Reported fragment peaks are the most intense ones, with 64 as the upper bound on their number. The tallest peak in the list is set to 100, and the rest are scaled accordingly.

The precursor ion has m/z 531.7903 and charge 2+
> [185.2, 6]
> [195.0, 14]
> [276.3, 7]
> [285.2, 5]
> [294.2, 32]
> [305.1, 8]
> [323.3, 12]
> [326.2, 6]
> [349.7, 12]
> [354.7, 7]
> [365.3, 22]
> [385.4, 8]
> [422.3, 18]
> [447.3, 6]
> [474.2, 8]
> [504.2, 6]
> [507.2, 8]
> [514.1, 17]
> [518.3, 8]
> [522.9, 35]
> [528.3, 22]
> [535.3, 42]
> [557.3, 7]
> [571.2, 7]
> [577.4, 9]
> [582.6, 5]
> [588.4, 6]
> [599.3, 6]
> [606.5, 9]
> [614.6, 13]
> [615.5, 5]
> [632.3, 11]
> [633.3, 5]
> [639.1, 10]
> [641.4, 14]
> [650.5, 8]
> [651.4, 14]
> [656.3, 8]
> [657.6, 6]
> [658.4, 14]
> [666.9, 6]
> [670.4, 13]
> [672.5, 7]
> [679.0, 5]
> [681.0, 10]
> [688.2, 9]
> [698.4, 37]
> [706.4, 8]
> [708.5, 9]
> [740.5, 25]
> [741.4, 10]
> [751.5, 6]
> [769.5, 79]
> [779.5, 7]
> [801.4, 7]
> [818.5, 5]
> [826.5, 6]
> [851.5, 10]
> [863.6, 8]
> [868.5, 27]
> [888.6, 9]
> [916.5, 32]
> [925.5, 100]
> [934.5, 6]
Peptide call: HGQVIYAFK
Chance of being right: 0.99
Lower-ranked matches: none close
Calculated monoisotopic mass: 1061.5658 Da
Cleavages seen: 8 of 8
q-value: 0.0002
Precursor neutral mass: 1061.566 Da
Order not fixed by the main ion series: none
Peak assignments:
195.0 b2
276.3 y2-H2O
294.2 y2
305.1 b3-H2O
323.3 b3
349.7 b6++
365.3 y3
422.3 b4
518.3 b5-NH3
522.9 prec-H2O++
528.3 y4
535.3 b5
641.4 y5
670.4 a6
698.4 b6
740.5 y6
741.4 y6 isotope
751.5 b7-H2O
769.5 b7
851.5 y7-NH3
868.5 y7
888.6 a8
916.5 b8
925.5 y8

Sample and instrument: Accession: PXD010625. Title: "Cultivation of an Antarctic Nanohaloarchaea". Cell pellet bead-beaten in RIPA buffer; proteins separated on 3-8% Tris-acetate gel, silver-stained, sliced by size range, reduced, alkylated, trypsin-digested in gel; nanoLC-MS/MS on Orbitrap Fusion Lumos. Sample conditions: run type: fraction series; organism: Candidatus Nanohaloarchaeum antarcticus with Halorubrum lacusprofundi (enrichment co-culture); material: cells (whole cell protein extract); extract: SDS-PAGE gel slice, in-gel trypsin digest; fraction: gel slice 52-95 kDa. The proteins underwent trypsin digestion. Instrument | Orbitrap Fusion Lumos. Fragment tolerance: 0.5 m/z.